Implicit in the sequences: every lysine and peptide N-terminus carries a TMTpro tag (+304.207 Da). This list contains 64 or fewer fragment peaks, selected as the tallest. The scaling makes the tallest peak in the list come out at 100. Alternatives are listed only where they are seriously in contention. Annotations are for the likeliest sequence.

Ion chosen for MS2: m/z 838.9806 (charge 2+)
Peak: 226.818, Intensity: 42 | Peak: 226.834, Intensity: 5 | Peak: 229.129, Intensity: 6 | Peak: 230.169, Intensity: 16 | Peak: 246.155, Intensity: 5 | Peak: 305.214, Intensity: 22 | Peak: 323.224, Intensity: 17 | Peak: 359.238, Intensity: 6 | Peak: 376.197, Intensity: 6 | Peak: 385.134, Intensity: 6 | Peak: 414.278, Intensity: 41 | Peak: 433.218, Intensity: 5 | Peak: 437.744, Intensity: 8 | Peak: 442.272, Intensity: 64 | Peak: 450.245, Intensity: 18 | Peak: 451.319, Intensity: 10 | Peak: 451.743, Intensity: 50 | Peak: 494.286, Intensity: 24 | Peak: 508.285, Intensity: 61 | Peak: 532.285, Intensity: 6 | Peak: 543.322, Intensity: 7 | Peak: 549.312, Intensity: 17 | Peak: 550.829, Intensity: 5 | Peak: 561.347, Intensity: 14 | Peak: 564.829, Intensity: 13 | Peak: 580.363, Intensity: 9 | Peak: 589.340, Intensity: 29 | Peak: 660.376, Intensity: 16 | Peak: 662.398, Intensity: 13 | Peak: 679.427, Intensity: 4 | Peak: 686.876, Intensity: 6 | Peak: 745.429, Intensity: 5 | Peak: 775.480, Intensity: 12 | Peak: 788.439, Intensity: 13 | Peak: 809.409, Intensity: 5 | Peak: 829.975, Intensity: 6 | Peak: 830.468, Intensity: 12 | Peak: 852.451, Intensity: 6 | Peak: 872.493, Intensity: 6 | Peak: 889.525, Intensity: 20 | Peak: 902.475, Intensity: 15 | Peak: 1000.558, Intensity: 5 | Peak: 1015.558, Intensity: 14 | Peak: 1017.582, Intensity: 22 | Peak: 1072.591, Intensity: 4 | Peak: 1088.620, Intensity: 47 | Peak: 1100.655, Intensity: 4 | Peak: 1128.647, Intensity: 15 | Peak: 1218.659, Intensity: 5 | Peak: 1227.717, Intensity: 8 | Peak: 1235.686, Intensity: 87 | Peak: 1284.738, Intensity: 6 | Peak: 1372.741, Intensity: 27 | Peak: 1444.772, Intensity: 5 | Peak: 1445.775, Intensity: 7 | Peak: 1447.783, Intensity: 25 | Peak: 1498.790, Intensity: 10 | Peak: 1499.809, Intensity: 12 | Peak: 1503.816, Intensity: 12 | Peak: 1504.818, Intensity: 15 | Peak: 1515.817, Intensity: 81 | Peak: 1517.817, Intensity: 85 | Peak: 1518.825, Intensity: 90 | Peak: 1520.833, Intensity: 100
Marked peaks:
y2 +AR: 246.155
y4 +GF: 450.245
y5 +V: 549.312
y6 +I: 662.398
y7 +L: 775.480
y8 +N: 889.525
y9 +Q: 1017.582
y10 +A: 1088.620
y11 +F: 1235.686
b1 +H: 442.272
b2 +F: 589.340
b3 +A: 660.376
b4 +Q: 788.439
b5 +N: 902.475
b6 +L: 1015.558
b6(2+): 508.285
b7 +I: 1128.647
b7(2+): 564.829
b8 +V: 1227.717
b9 +G: 1284.738
y2-17: 229.129
y3-17: 376.197
y4-17: 433.218
y5-17: 532.285
y8-17: 872.493
y9-17: 1000.558
y11-17: 1218.659
a1: 414.278
a2: 561.347
a7: 1100.655
parent-18(2+): 829.975
parent-17(2+): 830.468
cleaved tag: 305.214
Peptide: HFAQNLIVGFAR (prob. 0.99)
Modifications: only the fixed ones | Formula: C72[13C]7H122N20[15N]2O18 | Calculated monoisotopic mass: 1675.9483 Da | Precursor mass error: -1.0 ppm | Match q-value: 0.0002 | Organism: Bdellovibrio bacteriovorus | Stretches of unproven order: A11-R12

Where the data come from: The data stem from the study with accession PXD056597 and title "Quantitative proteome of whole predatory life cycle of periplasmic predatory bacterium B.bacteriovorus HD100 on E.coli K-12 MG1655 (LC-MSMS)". The sample was prepared from Bdellovibrio bacteriovorus HD100. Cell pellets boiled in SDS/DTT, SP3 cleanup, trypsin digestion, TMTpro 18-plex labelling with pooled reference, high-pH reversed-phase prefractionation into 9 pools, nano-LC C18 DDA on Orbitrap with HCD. Recorded for this sample: strain: HD100 and K-12 MG1655; material: cell pellet; genotype: wild type; medium: Ca/HEPES buffer. The proteins had been digested by trypsin. Analysis was carried out on Orbitrap Fusion Lumos.